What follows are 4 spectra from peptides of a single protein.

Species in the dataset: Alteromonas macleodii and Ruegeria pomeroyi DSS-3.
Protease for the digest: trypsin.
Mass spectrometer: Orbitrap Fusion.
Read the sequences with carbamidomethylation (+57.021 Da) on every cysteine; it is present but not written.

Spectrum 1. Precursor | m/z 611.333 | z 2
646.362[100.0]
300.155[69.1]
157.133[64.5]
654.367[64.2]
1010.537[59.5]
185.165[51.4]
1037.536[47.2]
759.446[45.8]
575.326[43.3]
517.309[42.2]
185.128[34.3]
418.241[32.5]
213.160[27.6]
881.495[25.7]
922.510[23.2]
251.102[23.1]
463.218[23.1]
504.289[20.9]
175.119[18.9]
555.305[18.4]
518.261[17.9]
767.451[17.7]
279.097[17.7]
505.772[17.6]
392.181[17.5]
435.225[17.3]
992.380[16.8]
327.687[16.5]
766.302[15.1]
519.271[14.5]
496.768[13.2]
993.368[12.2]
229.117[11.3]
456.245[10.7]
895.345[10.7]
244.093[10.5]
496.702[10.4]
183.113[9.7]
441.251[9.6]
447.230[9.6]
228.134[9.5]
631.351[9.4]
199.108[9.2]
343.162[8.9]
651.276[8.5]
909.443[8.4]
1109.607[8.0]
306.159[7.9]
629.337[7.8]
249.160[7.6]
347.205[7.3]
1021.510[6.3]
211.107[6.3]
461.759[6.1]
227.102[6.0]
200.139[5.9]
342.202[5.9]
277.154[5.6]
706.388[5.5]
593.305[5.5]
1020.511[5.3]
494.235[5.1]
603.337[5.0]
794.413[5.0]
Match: AIDYLAASNRK
ID confidence: 0.99
Not ruled out: none found
Ions assigned: 157.133 a2, 185.128 b2, 300.155 b3, 392.181 internal-IDY, 435.225 a4, 461.759 y8^2, 463.218 b4, 504.289 y4, 519.271 y9^2, 575.326 y5, 646.362 y6, 759.446 y7, 922.510 y8, 1020.511 y9-NH3, 1021.510 y9-NH3 isotope, 1037.536 y9
Likely also present: IVENLHVATAR, charge 2, m/z 611.85; its peaks: 175.119 y1, 213.160 b2, 342.202 b3, 347.205 y3, 418.241 y4, 456.245 b4, 517.309 y5, 654.367 y6, 706.388 b6, 767.451 y7, 881.495 y8, 1010.537 y9, 1109.607 y10

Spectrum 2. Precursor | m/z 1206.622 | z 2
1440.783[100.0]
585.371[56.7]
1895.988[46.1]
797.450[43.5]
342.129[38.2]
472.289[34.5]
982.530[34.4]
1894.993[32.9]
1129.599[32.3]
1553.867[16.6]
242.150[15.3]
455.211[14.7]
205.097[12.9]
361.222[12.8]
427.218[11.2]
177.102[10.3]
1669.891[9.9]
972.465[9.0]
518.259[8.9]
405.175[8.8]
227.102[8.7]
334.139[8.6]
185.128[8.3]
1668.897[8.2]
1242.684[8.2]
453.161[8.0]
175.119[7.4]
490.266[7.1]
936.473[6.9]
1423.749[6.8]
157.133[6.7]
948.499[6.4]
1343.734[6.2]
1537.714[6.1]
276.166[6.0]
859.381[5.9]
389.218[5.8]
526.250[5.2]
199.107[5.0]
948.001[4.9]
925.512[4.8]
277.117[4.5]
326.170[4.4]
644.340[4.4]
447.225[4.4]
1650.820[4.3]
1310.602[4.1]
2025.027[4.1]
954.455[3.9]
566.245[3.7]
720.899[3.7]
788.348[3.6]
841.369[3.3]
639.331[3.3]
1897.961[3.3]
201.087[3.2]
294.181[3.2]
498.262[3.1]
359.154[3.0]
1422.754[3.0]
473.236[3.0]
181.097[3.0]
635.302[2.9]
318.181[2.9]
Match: ALGFEPEDLPTLFGQPDLPVTR
ID confidence: 0.99
Not ruled out: none found
Ions assigned: 157.133 a2, 175.119 y1, 177.102 internal-GF-CO, 181.097 internal-PT-H2O, 185.128 b2, 199.107 internal-PT, 205.097 internal-GF, 227.102 internal-EP, 242.150 b3, 276.166 y2, 277.117 internal-FE, 318.181 internal-LGF, 326.170 internal-DLP, 334.139 internal-GFE, 342.129 internal-PED, 361.222 a4, 389.218 b4, 427.218 internal-DLPT, 447.225 internal-LGFE, 455.211 internal-PEDL, 472.289 y4, 490.266 a5, 518.259 b5, 585.371 y5, 644.340 internal-PTLFGQ, 720.899 y13^2, 797.450 y7, 841.369 b8-H2O, 859.381 b8, 925.512 y8, 948.001 y17^2, 948.499 y17^2 isotope, 954.455 b9-H2O, 972.465 b9, 982.530 y9, 1129.599 y10, 1242.684 y11, 1343.734 y12, 1423.749 y13-NH3, 1440.783 y13, 1553.867 y14, 1668.897 y15, 1669.891 y15 isotope, 1894.993 y17, 1895.988 y17 isotope

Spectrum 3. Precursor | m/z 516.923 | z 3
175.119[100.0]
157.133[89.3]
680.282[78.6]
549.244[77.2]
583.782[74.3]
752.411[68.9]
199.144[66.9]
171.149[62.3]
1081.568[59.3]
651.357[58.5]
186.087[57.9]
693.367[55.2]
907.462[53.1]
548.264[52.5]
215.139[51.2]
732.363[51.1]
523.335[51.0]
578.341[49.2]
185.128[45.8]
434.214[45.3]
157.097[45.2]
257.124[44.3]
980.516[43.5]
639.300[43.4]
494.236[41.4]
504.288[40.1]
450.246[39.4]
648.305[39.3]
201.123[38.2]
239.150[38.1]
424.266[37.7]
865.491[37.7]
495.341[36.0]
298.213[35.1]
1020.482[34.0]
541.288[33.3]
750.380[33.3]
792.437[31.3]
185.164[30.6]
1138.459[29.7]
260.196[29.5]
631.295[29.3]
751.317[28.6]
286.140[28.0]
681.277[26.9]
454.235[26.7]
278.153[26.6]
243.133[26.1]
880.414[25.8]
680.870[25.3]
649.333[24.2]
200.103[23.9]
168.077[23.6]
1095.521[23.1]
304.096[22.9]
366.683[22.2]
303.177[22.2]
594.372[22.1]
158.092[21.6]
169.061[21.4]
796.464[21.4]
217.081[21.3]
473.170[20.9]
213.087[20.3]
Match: VVVIGGGDTAMDCVR
ID confidence: 0.99
Not ruled out: none found
Ions assigned: 158.092 y1-NH3, 171.149 a2, 175.119 y1, 199.144 b2, 298.213 b3, 434.214 y3, 549.244 y4, 680.282 y5, 751.317 y6, 1138.459 y11
Likely also present: VGQALTDLTFSNKR, charge 3, m/z 517.28; its peaks: 157.097 b2, 504.288 y4, 651.357 y5, 865.491 y7, 980.516 y8, 1081.568 y9

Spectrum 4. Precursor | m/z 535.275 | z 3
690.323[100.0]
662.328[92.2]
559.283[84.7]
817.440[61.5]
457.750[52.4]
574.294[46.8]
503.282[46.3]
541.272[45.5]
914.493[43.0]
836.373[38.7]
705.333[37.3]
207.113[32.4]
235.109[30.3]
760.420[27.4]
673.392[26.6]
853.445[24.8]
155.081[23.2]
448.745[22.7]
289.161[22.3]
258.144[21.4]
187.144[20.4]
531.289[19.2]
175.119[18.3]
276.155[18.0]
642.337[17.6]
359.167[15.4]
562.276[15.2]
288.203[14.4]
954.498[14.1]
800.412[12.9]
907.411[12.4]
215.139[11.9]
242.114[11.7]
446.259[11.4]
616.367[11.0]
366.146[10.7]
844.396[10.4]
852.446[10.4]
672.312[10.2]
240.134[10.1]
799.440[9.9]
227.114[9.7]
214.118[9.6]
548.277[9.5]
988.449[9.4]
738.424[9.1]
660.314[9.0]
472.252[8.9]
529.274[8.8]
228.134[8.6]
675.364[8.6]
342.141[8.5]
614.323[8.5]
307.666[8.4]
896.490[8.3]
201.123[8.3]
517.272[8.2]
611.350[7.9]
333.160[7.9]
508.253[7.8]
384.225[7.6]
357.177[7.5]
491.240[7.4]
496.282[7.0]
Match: SRDLSMPGSGLGGIEK
ID confidence: 0.99
Not ruled out: none found
Ions assigned: 155.081 internal-PG, 201.123 internal-LS, 227.114 b2-NH3, 228.134 internal-GLG, 242.114 internal-PGS, 258.144 y2-H2O, 276.155 y2, 342.141 b3-NH3, 357.177 internal-GGIE, 359.167 b3, 446.259 y4, 448.745 y10-H2O^2, 457.750 y10^2, 472.252 b4, 503.282 y5, 529.274 precursor-H2O^3, 531.289 a5, 541.272 b5-H2O, 559.283 b5, 614.323 y13-H2O^2, 616.367 y6, 662.328 a6, 672.312 b6-H2O, 673.392 y7, 690.323 b6, 760.420 y8, 800.412 y9-NH3, 817.440 y9, 844.396 b8, 896.490 y10-H2O, 914.493 y10, 988.449 b10

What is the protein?
Glutamate synthase, small subunit (gltD, Q5LLZ4, Ruegeria pomeroyi).

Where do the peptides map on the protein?
SRDLSMPGSGLGGIEK (245-260), AIDYLAASNRK (261-271), VVVIGGGDTAMDCVR (292-306), ALGFEPEDLPTLFGQPDLPVTR (398-419).

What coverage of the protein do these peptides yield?
64 of 477 residues (13%).